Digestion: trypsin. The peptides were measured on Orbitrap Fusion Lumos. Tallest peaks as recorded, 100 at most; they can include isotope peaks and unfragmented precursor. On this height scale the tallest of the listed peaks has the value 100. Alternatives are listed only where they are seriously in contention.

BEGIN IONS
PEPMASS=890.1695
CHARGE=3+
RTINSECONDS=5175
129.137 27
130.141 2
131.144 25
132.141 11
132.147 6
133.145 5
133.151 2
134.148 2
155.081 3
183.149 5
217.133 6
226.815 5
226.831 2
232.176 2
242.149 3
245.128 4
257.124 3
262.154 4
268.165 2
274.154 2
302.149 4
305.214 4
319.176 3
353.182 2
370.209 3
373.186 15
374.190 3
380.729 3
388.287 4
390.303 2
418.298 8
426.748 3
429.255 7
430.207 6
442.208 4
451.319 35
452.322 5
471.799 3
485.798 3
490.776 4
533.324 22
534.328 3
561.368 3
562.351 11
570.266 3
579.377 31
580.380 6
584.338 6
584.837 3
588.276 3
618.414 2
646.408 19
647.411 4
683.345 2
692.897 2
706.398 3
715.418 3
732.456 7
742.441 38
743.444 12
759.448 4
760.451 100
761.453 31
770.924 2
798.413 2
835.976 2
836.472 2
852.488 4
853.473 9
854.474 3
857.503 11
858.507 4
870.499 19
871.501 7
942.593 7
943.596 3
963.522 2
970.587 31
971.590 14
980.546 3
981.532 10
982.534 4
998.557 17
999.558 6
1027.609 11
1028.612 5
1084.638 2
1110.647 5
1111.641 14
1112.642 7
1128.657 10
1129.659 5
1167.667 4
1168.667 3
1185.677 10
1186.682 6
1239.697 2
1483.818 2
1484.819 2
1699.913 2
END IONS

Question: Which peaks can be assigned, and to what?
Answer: 129.137: tag reporter, 130.141: tag reporter, 131.144: tag reporter, 132.141: tag reporter, 132.147: tag reporter, 133.145: tag reporter, 133.151: tag reporter, 134.148: tag reporter, 155.081: int(GP), 217.133: int(PF-CO), 242.149: int(QL), 245.128: int(PF), 257.124: int(QQ), 268.165: int(PIG), 302.149: int(GPF), 305.214: tag ion, 370.209: int(QLQ), 373.186: int(PFQ), 374.190: int(PFQ) isotope, 390.303: a1, 418.298: b1, 430.207: int(GPFQ), 451.319: y1, 452.322: y1 isotope, 533.324: b2, 534.328: b2 isotope, 561.368: y2-H2O, 562.351: y2-NH3, 579.377: y2, 580.380: y2 isotope, 618.414: a3, 646.408: b3, 647.411: b3 isotope, 732.456: a4, 742.441: y3, 743.444: y3 isotope, 760.451: b4, 761.453: b4 isotope, 770.924: y10^2, 852.488: y4-H2O, 853.473: y4-NH3, 854.474: y4-NH3 isotope, 857.503: b5, 858.507: b5 isotope, 870.499: y4, 871.501: y4 isotope, 942.593: a6, 943.596: a6 isotope, 970.587: b6, 971.590: b6 isotope, 981.532: y5-NH3, 982.534: y5-NH3 isotope, 998.557: y5, 999.558: y5 isotope, 1027.609: b7, 1028.612: b7 isotope, 1110.647: b8-H2O, 1111.641: y6, 1112.642: y6 isotope, 1128.657: b8, 1129.659: b8 isotope, 1167.667: b9-H2O, 1168.667: b9-H2O isotope, 1185.677: b9, 1186.682: b9 isotope, 1239.697: y7, 1483.818: y9, 1484.819: y9 isotope

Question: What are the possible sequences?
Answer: {"(+304.21)-LDLNPIGTGPFQLQQYQK(+304.21)": "very strong, 99%"}